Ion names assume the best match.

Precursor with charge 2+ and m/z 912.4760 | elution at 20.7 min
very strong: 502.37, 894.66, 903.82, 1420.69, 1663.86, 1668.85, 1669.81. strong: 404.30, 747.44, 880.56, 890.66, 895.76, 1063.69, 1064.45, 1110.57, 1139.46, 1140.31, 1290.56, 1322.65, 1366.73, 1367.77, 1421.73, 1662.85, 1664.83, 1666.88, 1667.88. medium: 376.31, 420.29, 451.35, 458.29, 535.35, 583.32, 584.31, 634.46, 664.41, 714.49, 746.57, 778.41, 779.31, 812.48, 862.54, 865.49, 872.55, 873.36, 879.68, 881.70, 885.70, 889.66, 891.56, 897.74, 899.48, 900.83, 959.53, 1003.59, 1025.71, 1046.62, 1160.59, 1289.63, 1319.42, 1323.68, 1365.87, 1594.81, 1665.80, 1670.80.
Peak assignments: [(502.37, "y4"), (714.49, "y6 +PD"), (872.55, "y8 +GT"), (959.53, "y9 +S"), (1046.62, "y10 +S"), (1160.59, "y11 +N"), (1289.63, "y12 +E"), (1420.69, "y13 +M"), (404.30, "b1 +[TMTpro]-V"), (535.35, "b2 +M"), (664.41, "b3 +E"), (778.41, "b4 +N"), (865.49, "b5 +S"), (1110.57, "b8 +SGT"), (1322.65, "b10 +PD"), (376.31, "a1"), (903.82, "prec-H2O++"), (779.31, "b4 13C"), (873.36, "y8 13C"), (1323.68, "b10 13C"), (1421.73, "y13 13C")]
Top hit: [TMTpro]-VMENSSGTPDILTR
Estimated confidence: firm, 99%
Calculated monoisotopic mass: 1822.9420 Da
Intensity explained: 35%
Cleavages seen: 8 of 13
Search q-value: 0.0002
From protein: Aurora kinase B (AURKB, Q96GD4)
Location: 57-70
Species: Homo sapiens
Residues the ladder does not order: G7-T8, P9-D10, I11-R14

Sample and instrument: The analysed material came from Homo sapiens. Conditions of this sample: strain: HEK293T; material: cultured cells; extract: AHA-labelled newly synthesized proteins, streptavidin enrichment. The peptides come from proteins digested with trypsin. Fragmentation was carried out by CID, with Orbitrap Fusion Lumos as the instrument. Low-resolution MS/MS; allow 0.5 m/z on fragment masses.